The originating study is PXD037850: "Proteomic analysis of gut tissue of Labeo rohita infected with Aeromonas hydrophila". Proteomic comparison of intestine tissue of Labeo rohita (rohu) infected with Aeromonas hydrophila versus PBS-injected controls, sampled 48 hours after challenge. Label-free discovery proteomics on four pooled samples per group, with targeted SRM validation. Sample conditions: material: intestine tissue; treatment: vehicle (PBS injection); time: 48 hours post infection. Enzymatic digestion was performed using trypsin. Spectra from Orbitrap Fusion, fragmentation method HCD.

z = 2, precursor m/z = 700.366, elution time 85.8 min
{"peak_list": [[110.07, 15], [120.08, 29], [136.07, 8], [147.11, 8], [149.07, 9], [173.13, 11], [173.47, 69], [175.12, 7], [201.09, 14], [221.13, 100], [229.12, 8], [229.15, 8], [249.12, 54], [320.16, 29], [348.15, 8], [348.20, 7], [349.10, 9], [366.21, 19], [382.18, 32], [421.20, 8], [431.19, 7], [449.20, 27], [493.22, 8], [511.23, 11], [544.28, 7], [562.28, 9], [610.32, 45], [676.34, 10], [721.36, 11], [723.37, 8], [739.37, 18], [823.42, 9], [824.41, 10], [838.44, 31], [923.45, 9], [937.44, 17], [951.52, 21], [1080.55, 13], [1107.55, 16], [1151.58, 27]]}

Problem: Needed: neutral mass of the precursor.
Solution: 1398.717 Da, found by subtracting 1.00728 from the m/z and multiplying the difference by 2.

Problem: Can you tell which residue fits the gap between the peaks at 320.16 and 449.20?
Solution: The residue matching the gap of 129.04 is glutamate (E), residue mass 129.04.

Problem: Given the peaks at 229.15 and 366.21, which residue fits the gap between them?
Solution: Delta = 137.06; match: histidine (H) (residue mass 137.06).

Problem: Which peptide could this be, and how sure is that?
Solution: TFAEIVEPFHPI
ID confidence: 0.99
Other contenders: none found

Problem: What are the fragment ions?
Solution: 221.13 a(2); 249.12 b(2); 382.18 int(PFH); 838.44 y(7); 320.16 b(3); 120.08 F immonium; 449.20 b(4); 951.52 y(8); 366.21 y(3); 739.37 y(6); 110.07 H immonium; 201.09 int(AE); 1080.55 y(9); 511.23 int(EPFH); 721.36 y(6)-18; 562.28 b(5); 229.15 y(2); 229.12 int(VE); 421.20 a(4); 348.15 int(FAE); 348.20 y(3)-18; 431.19 b(4)-18

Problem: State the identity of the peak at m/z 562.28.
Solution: The signal at m/z 562.28 is annotated b(5): the first 5 residues (TFAEI), charge 1+.

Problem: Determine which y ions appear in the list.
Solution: y2, y3, y6, y7, y8 and y9.

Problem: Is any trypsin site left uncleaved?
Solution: No missed sites.